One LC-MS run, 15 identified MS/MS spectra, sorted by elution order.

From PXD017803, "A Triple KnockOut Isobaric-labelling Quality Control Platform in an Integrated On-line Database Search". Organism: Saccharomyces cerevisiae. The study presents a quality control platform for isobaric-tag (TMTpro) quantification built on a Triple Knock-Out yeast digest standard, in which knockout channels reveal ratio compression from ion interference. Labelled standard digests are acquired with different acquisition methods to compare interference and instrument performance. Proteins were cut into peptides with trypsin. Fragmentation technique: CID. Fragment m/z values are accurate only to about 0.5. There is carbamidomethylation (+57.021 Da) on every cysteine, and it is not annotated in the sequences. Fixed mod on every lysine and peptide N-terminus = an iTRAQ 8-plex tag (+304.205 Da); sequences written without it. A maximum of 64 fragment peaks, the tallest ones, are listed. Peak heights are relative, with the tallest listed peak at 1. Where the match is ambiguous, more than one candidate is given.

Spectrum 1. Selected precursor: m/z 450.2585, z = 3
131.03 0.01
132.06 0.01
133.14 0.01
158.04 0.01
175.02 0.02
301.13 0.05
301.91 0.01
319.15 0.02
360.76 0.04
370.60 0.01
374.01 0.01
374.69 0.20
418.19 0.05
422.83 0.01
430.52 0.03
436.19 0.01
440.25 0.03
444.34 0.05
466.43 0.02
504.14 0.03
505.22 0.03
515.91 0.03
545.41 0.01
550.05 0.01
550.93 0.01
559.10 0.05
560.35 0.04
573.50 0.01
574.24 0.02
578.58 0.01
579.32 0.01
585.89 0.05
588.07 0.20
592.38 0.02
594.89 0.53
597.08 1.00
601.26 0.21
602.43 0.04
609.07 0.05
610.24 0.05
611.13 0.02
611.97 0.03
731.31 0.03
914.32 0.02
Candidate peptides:
1) ISSRPGQSGR - 0.99
Theoretical neutral mass: 1347.7526 Da; Intensity explained: 30%; Species: Saccharomyces cerevisiae; Observed mass: 1347.754 Da; Residues whose order the peaks leave open: G6-Q7
Ions assigned: {"y5": 504.14, "y6": 601.26, "b1": 418.19, "b2": 505.22, "b3": 592.38, "b4 2+": 374.69, "b7 2+": 515.91, "b8 2+": 559.10, "b9 2+": 588.07, "b4-NH3": 731.31, "precursor-H2O 3+": 444.34, "y6 iso1": 602.43}

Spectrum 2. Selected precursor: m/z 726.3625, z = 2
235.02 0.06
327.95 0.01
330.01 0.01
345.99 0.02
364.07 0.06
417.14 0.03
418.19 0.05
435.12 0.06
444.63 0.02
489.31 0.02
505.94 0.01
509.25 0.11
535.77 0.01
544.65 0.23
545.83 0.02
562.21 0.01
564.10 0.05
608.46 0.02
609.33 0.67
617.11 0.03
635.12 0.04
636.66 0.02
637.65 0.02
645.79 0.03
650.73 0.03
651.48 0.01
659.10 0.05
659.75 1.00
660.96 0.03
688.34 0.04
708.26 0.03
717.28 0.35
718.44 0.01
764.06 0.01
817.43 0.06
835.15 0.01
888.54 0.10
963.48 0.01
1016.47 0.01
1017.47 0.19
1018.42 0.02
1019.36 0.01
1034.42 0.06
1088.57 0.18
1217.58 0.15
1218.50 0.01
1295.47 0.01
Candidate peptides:
1) IAQAEAEAETD - 0.99
Theoretical neutral mass: 1450.7094 Da; Intensity explained: 39%; Species: Saccharomyces cerevisiae; Observed mass: 1450.710 Da; Residues whose order the peaks leave open: Q3-A4, T10-D11
Ions assigned: {"y2": 235.02, "y3": 364.07, "y4": 435.12, "y5": 564.10, "y6": 635.12, "y10": 1034.42, "b1": 418.19, "b2": 489.31, "b4": 688.34, "b5": 817.43, "b6": 888.54, "b7": 1017.47, "b8": 1088.57, "b9": 1217.58, "y3-H2O": 345.99, "y4-H2O": 417.14, "y6-H2O": 617.11, "precursor-H2O 2+": 717.28, "b7 iso1": 1018.42, "b9 iso1": 1218.50}

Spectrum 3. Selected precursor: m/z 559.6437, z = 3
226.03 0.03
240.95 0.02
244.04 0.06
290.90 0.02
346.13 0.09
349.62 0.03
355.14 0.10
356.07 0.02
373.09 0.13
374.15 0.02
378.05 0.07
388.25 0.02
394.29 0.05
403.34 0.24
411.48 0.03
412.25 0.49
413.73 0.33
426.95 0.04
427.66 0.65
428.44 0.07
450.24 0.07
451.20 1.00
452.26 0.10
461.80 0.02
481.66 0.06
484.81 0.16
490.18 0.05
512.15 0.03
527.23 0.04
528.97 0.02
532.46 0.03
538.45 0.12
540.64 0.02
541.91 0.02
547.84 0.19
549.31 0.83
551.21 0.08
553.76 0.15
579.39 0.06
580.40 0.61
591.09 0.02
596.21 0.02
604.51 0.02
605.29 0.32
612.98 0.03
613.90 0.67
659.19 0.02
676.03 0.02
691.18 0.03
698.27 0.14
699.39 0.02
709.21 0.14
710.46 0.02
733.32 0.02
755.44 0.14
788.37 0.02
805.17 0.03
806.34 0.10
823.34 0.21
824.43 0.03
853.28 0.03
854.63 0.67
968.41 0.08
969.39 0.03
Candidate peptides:
1) FVM(+15.99)GVNEEK - 0.99
Theoretical neutral mass: 1675.9065 Da; Intensity explained: 66%; Observed mass: 1675.909 Da; Residues whose order the peaks leave open: F1-V2
Ions assigned: {"y1": 451.20, "y2": 580.40, "y3": 709.21, "y3 2+": 355.14, "y4": 823.34, "y4 2+": 412.25, "y5 2+": 461.80, "y6 2+": 490.18, "b2": 551.21, "b3": 698.27, "b4": 755.44, "b5 2+": 427.66, "b6": 968.41, "b6 2+": 484.81, "b7 2+": 549.31, "b8 2+": 613.90, "y4-NH3": 806.34, "y4-H2O 2+": 403.34, "precursor-H2O 3+": 553.76, "b3 iso1": 699.39, "y4 iso1": 824.43, "b6 iso1": 969.39}

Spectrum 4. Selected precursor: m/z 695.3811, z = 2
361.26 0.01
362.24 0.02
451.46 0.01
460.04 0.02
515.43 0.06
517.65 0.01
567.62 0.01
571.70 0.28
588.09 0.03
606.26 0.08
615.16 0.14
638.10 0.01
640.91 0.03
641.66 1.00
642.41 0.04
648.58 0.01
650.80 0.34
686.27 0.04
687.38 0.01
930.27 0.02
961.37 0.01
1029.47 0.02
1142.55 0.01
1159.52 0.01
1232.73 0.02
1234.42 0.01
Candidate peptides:
1) APEAEQVLSAA - 0.90
Theoretical neutral mass: 1388.7454 Da; Intensity explained: 5%; Observed mass: 1388.748 Da; Residues whose order the peaks leave open: A1-E5, Q6-V7, S9-A11
Ions assigned: {"y6": 588.09, "b7": 1029.47, "b8": 1142.55, "precursor-H2O 2+": 686.27}

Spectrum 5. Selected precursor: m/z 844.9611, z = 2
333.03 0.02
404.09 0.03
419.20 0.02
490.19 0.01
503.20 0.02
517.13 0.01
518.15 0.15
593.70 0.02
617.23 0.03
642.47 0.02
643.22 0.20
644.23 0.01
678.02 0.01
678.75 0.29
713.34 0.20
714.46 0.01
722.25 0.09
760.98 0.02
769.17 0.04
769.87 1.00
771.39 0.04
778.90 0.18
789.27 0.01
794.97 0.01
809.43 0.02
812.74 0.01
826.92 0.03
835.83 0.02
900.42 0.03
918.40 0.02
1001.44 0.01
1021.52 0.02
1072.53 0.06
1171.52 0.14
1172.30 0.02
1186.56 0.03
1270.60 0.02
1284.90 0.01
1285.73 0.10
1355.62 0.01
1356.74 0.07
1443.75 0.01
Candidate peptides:
1) NVPGVETANVASLN - 0.99
Theoretical neutral mass: 1687.9048 Da; Intensity explained: 22%; Observed mass: 1687.908 Da; Residues whose order the peaks leave open: P3-T7, L13-N14
Ions assigned: {"y4": 404.09, "y5": 503.20, "y6": 617.23, "y12": 1171.52, "y13": 1270.60, "b1": 419.20, "b2": 518.15, "b7": 1001.44, "b8": 1072.53, "b9": 1186.56, "b10": 1285.73, "b11": 1356.74, "b12": 1443.75}

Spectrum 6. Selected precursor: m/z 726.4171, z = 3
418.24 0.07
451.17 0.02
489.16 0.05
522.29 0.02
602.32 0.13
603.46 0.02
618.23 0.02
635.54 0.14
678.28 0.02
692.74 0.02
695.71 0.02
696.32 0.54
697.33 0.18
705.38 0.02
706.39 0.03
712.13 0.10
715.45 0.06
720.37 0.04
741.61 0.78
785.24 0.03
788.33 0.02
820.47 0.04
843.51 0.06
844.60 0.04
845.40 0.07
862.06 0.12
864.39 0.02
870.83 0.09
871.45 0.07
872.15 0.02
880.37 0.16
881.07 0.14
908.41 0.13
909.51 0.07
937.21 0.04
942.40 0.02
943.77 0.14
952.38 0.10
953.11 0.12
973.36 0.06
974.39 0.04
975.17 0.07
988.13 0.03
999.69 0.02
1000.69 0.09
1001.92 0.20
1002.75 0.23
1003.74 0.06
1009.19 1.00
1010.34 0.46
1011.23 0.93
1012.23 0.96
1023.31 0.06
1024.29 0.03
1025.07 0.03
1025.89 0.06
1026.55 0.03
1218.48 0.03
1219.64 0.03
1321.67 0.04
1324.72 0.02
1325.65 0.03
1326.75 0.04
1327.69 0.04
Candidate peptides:
1) LAIIQVGNRPDSATYVR - 0.99
Theoretical neutral mass: 2176.2271 Da; Intensity explained: 38%; Species: Saccharomyces cerevisiae; Observed mass: 2176.229 Da; Residues whose order the peaks leave open: N8-R9, P10-D11, S12-A13
Ions assigned: {"y6": 696.32, "y8": 908.41, "y11 2+": 618.23, "y14 2+": 788.33, "y16 2+": 880.37, "b1": 418.24, "b2": 489.16, "b3": 602.32, "b4": 715.45, "b5": 843.51, "b7": 999.69, "b9 2+": 635.54, "b11 2+": 741.61, "b13 2+": 820.47, "b14 2+": 870.83, "b15 2+": 952.38, "b16 2+": 1001.92, "y6-H2O": 678.28, "b14-H2O 2+": 862.06, "b15-H2O 2+": 943.77, "b3 iso1": 603.46, "y6 iso1": 697.33, "b5 iso1": 844.60, "y8 iso1": 909.51}

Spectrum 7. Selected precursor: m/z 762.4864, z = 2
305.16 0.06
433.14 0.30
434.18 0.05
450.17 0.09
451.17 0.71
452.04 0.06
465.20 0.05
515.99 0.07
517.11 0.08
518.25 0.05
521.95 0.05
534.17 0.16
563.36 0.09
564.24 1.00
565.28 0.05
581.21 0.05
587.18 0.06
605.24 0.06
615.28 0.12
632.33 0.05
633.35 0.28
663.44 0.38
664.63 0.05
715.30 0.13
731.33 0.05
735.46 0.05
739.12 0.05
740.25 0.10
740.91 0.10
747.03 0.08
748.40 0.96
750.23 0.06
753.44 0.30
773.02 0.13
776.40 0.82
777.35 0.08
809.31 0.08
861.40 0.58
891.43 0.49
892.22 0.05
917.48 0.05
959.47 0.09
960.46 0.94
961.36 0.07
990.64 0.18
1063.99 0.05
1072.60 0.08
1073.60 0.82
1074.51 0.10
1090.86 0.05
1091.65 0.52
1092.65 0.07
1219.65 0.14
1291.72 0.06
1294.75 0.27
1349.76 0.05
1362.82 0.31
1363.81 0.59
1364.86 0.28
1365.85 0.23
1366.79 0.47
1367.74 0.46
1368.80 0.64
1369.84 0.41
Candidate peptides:
1) QTVDLVLK - 0.99
Theoretical neutral mass: 1522.9544 Da; Intensity explained: 62%; Species: Saccharomyces cerevisiae; Observed mass: 1522.958 Da; Residues whose order the peaks leave open: none
Ions assigned: {"y1": 451.17, "y2": 564.24, "y3": 663.44, "y4": 776.40, "y5": 891.43, "y6": 990.64, "y7": 1091.65, "b1": 433.14, "b2": 534.17, "b3": 633.35, "b4": 748.40, "b5": 861.40, "b6": 960.46, "b7": 1073.60, "b2-NH3": 517.11, "b3-H2O": 615.28, "b4-NH3": 731.33, "a3": 605.24, "precursor-H2O 2+": 753.44, "y1 iso1": 452.04, "y2 iso1": 565.28, "y3 iso1": 664.63, "y4 iso1": 777.35, "b6 iso1": 961.36, "b7 iso1": 1074.51, "y7 iso1": 1092.65}

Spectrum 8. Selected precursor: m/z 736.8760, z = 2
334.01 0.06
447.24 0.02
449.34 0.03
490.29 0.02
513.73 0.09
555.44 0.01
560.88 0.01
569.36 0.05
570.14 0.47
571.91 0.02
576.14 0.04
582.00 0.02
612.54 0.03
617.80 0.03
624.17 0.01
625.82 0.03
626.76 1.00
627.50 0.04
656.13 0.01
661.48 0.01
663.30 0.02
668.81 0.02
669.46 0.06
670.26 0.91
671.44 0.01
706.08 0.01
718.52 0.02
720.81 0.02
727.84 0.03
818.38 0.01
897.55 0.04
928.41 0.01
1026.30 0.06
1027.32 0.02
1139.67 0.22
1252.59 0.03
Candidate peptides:
1) EASAAYEILSD - 0.90
Theoretical neutral mass: 1471.7349 Da; Intensity explained: 16%; Species: Saccharomyces cerevisiae; Observed mass: 1471.737 Da; Residues whose order the peaks leave open: E1-A4, A5-Y6, S10-D11
Ions assigned: {"y3": 334.01, "y4": 447.24, "y5": 576.14, "b4": 663.30, "b6": 897.55, "b7": 1026.30, "b8": 1139.67, "b9": 1252.59, "precursor-H2O 2+": 727.84, "b7 iso1": 1027.32}

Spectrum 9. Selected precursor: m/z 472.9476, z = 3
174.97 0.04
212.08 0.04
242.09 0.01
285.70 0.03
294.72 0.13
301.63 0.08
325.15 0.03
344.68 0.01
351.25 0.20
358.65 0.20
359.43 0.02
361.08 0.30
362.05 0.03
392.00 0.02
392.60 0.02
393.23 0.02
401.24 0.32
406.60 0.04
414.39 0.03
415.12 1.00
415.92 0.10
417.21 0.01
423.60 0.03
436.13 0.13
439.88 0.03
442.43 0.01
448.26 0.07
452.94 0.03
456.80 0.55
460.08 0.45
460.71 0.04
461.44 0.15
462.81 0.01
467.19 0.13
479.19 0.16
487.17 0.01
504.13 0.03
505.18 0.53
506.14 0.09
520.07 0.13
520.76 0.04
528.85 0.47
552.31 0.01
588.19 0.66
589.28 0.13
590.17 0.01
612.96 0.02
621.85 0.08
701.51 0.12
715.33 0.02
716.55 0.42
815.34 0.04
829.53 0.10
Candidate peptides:
1) SLPNIQVWR - 0.99
Theoretical neutral mass: 1415.8192 Da; Intensity explained: 79%; Species: Saccharomyces cerevisiae; Observed mass: 1415.821 Da; Residues whose order the peaks leave open: none
Ions assigned: {"y1": 174.97, "y2": 361.08, "y3": 460.08, "y4": 588.19, "y4 2+": 294.72, "y5": 701.51, "y5 2+": 351.25, "y6": 815.34, "y7 2+": 456.80, "b1": 392.00, "b2": 505.18, "b4": 716.55, "b4 2+": 358.65, "b5": 829.53, "b5 2+": 415.12, "b6 2+": 479.19, "b7 2+": 528.85, "b8 2+": 621.85, "precursor-H2O 3+": 467.19, "y2 iso1": 362.05, "b2 iso1": 506.14, "y4 iso1": 589.28}

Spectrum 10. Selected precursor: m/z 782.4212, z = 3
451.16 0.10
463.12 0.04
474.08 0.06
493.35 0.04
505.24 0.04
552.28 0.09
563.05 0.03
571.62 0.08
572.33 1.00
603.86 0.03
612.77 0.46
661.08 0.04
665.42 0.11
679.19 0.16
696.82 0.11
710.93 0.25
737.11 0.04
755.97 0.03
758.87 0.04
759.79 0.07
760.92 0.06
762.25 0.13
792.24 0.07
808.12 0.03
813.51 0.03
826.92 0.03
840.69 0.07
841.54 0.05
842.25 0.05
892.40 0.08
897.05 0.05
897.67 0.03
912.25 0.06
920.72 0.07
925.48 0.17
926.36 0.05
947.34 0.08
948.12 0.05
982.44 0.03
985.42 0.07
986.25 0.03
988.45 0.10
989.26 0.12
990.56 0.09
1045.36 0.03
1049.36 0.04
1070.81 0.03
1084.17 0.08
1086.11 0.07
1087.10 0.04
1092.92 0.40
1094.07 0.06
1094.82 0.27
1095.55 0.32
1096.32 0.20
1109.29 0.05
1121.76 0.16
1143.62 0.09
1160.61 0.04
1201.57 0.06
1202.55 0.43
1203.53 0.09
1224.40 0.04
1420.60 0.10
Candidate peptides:
1) AEQEPEVDPVPYITK + a sodium ion in place of a proton (+21.982 Da) (site open) - 0.90
Species: Saccharomyces cerevisiae; Observed mass: 2344.242 Da
Ions assigned: {"y1": 451.16, "y2": 552.28, "y3": 665.42, "y5": 925.48, "y7": 1121.76, "y9 2+": 679.19, "y14 2+": 985.42, "b2": 505.24, "b4": 762.25, "b6": 988.45, "b8": 1224.40, "b8 2+": 612.77, "b10": 1420.60, "b10 2+": 710.93, "y5 iso1": 926.36}

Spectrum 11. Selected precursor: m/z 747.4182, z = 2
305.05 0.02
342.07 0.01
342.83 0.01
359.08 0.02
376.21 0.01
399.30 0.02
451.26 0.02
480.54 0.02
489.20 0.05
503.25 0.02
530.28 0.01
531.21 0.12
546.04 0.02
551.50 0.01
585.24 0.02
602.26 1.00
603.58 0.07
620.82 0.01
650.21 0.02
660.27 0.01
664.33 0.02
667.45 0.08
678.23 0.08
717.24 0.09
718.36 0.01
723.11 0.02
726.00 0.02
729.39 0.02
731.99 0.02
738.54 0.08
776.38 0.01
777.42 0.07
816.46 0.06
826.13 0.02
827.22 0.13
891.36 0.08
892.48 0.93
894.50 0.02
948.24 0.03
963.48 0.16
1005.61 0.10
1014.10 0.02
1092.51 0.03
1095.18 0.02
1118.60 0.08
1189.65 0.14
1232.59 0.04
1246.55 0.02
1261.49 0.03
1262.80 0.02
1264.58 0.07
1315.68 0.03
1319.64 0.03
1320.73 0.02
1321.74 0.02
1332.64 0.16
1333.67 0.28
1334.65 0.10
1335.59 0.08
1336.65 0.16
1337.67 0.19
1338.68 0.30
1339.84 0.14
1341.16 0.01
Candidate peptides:
1) PEFVDIINSR - 0.99
Theoretical neutral mass: 1492.8192 Da; Intensity explained: 54%; Species: Saccharomyces cerevisiae; Observed mass: 1492.822 Da; Residues whose order the peaks leave open: none
Ions assigned: {"y4": 489.20, "y5": 602.26, "y6": 717.24, "y7": 816.46, "y8": 963.48, "y9": 1092.51, "b2": 531.21, "b3": 678.23, "b4": 777.42, "b5": 892.48, "b6": 1005.61, "b7": 1118.60, "b8": 1232.59, "b9": 1319.64, "a3": 650.21, "precursor-H2O 2+": 738.54, "y6 iso1": 718.36, "b9 iso1": 1320.73}

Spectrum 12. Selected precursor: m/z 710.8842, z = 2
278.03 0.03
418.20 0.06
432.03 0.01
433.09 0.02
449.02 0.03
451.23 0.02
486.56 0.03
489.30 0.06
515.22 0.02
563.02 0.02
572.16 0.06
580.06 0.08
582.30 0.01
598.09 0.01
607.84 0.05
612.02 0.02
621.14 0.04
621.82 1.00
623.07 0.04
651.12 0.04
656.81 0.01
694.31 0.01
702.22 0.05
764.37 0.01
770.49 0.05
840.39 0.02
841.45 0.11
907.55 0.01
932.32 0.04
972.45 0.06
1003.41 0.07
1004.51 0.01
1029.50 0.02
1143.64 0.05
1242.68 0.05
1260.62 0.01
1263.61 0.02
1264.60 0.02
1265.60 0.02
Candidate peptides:
1) IAPALAMGNVC - 0.99
Theoretical neutral mass: 1419.7521 Da; Intensity explained: 33%; Species: Saccharomyces cerevisiae; Observed mass: 1419.754 Da; Residues whose order the peaks leave open: P3-L5
Ions assigned: {"y2": 278.03, "y4": 449.02, "y5": 580.06, "y6": 651.12, "y9": 932.32, "y10": 1003.41, "b1": 418.20, "b2": 489.30, "b5": 770.49, "b6": 841.45, "b7": 972.45, "b8": 1029.50, "b9": 1143.64, "b10": 1242.68, "y10 iso1": 1004.51}

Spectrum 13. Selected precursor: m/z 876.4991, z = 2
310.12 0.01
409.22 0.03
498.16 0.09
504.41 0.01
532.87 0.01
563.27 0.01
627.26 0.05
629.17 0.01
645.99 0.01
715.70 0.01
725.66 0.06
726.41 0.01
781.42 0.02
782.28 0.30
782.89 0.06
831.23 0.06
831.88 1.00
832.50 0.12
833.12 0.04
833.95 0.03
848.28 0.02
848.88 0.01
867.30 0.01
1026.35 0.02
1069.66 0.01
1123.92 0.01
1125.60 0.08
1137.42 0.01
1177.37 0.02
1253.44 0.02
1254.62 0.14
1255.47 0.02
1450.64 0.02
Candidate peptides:
1) NPLFSYVEPVLVA - 0.90
Theoretical neutral mass: 1750.9812 Da; Intensity explained: 17%; Observed mass: 1750.984 Da; Residues whose order the peaks leave open: N1-V7, P9-V10, L11-A13
Ions assigned: {"y6": 627.26, "b7": 1125.60, "b8": 1254.62, "b10": 1450.64, "y5 or b2-H2O": 498.16, "b8 iso1": 1255.47}

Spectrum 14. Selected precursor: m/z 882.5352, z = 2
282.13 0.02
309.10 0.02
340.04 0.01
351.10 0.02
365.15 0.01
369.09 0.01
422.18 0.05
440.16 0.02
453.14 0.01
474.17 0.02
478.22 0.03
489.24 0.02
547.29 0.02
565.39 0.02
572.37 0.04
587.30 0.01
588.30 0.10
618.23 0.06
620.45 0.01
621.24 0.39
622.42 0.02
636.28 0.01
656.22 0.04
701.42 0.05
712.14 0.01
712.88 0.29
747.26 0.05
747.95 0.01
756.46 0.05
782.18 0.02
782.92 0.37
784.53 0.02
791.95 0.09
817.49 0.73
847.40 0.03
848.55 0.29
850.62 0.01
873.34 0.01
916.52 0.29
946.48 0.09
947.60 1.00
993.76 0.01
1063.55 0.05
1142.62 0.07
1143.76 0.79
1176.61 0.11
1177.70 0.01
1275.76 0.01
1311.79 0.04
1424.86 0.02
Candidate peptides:
1) ALVLFVPVPALSAY - 0.99
Theoretical neutral mass: 1763.0540 Da; Intensity explained: 71%; Species: Saccharomyces cerevisiae; Observed mass: 1763.056 Da; Residues whose order the peaks leave open: A1-V3, P7-V8, P9-A10, S12-Y14
Ions assigned: {"y6": 621.24, "y8": 817.49, "y9": 916.52, "y10": 1063.55, "y11": 1176.61, "b3": 588.30, "b4": 701.42, "b5": 848.55, "b6": 947.60, "b8": 1143.76, "b10": 1311.79, "b11": 1424.86, "y6 iso1": 622.42, "y11 iso1": 1177.70}

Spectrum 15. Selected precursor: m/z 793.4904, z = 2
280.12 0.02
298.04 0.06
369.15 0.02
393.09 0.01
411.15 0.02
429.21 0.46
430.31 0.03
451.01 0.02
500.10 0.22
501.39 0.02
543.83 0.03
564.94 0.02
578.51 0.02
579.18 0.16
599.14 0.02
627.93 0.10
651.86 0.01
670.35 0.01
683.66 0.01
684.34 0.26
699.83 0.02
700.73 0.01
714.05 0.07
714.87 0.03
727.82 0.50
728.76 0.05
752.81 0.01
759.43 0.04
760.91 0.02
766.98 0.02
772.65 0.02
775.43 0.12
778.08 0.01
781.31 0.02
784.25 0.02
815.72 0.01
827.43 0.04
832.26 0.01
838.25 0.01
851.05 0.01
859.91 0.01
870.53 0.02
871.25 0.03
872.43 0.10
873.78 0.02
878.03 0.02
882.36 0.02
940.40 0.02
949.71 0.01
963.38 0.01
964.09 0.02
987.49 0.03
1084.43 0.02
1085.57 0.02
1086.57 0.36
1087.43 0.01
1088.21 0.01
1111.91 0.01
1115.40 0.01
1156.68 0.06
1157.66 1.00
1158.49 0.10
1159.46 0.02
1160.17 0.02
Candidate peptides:
1) DLLLLDVAPLSL - 0.99
Theoretical neutral mass: 1584.9645 Da; Intensity explained: 53%; Observed mass: 1584.966 Da; Residues whose order the peaks leave open: D1-L4, P9-L12
Ions assigned: {"y4": 429.21, "y5": 500.10, "y8": 827.43, "b4": 759.43, "b5": 872.43, "b6": 987.49, "b7": 1086.57, "b8": 1157.66, "y4-H2O": 411.15, "y4 iso1": 430.31, "b7 iso1": 1087.43, "b8 iso1": 1158.49}